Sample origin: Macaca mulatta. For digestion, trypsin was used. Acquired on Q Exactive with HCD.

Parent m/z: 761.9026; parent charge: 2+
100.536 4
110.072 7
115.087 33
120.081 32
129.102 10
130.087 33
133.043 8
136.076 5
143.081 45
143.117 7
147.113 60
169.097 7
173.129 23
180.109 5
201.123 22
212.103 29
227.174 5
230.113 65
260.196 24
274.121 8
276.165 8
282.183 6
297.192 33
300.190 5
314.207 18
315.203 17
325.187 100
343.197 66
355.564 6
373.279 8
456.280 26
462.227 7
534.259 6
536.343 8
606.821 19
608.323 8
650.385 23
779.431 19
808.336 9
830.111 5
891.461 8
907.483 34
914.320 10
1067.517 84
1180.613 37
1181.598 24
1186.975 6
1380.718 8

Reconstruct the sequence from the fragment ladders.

The neutral mass calculated from the precursor m/z 761.9026 and charge 2+ is 1521.791 Da.

y ions in order from the C-terminus, measured from water plus a proton (19.018):
y1 147.113: +128.095 = K
y2 260.196: +113.083 = L/I
y3 373.279: +113.083 = L/I
y4 536.343: +163.064 = Y
y5 650.385: +114.042 = N
y6 779.431: +129.046 = E
y7 907.483: +128.052 = Q
y8 1067.517: +160.034 = C(+57.02)
y9 1180.613: +113.096 = L/I
y11 1380.718: +200.105 = possibly L/I + S, or T + V
Whole peptide (MH+) minus the last y ion: 142.08 = possibly A + A

b ions: N-terminus first, starting mass one proton (1.007):
b? 143.081: +142.074 = possibly A + A
b? 230.113: +87.032 = S
b? 343.197: +113.084 = L/I
b? 456.280: +113.083 = L/I

From these steps alone: (142.074 Da)SLLC[+57.0215]QENYLLK. Any L could be I.

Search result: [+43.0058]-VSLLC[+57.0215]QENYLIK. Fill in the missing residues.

[+43.0058]-V accounts for the 142.074 gap (calc. 142.074).
Calculated mass 1521.786 Da; observed 1521.791 Da.

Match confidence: 90%
Peak identities: y1 (147.11); y2 (260.20); y3 (373.28); y4 (536.34); y5 (650.39); y6 (779.43); y7 (907.48); y8 (1067.52); y8++ (534.26); y9 (1180.61); y11 (1380.72); b1 (143.08); b2 (230.11); b3 (343.20); b4 (456.28); y1-H2O (129.10); y1-NH3 (130.09); b2-H2O (212.10); b3-H2O (325.19); a1 (115.09); a3 (315.20); int. SL-CO (173.13); int. SL (201.12); int. LL (227.17); int. LC[+57.0215] (274.12); int. SLL (314.21); imm. C(cam) (133.04); imm. Y (136.08)